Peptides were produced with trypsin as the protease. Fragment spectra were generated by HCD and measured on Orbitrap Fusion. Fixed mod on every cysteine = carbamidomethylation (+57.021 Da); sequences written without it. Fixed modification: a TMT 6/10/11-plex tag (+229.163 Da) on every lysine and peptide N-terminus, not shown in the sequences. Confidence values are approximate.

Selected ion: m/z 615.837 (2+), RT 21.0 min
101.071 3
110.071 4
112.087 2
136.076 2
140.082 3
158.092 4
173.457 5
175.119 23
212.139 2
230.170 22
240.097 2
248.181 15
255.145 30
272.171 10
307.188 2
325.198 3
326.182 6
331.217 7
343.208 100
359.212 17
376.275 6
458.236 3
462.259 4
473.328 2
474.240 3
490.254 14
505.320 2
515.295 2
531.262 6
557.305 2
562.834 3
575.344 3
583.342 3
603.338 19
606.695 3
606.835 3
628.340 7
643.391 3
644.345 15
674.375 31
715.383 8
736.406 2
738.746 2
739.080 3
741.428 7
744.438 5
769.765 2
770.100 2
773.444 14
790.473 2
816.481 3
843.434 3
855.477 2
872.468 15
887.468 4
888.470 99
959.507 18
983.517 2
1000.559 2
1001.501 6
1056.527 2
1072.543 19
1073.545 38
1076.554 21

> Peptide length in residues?
Peptide length = 9 residues.

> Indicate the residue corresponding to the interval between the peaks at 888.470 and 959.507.
The gap is 71.037, which matches alanine (A), residue mass 71.037.

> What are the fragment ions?
175.119,y1 +R
272.171,y2 +P
343.208,y3 +A
458.236,y4 +D
557.305,y5 +V
628.340,y6 +A
741.428,y7 +L
872.468,y8 +M
359.212,b1 +E
490.254,b2 +M
603.338,b3 +L
674.375,b4 +A
773.444,b5 +V
888.470,b6 +D
959.507,b7 +A
158.092,y1-NH3
255.145,y2-NH3
325.198,y3-H2O
326.182,y3-NH3
331.217,a1
462.259,a2
575.344,a3
606.835,parent-H2O^2+
112.087,immonium R-NH3
230.170,cleaved tag

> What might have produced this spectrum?
EMLAVDAPR
Estimated confidence: 99%
Likely co-fragmented peptide: EDGLAQQQTQLNLR/3 at m/z 615.00, with b2 474.240, b3 531.262, y5 643.391, b4 644.345, b5 715.383, y6 744.438, y8 1000.559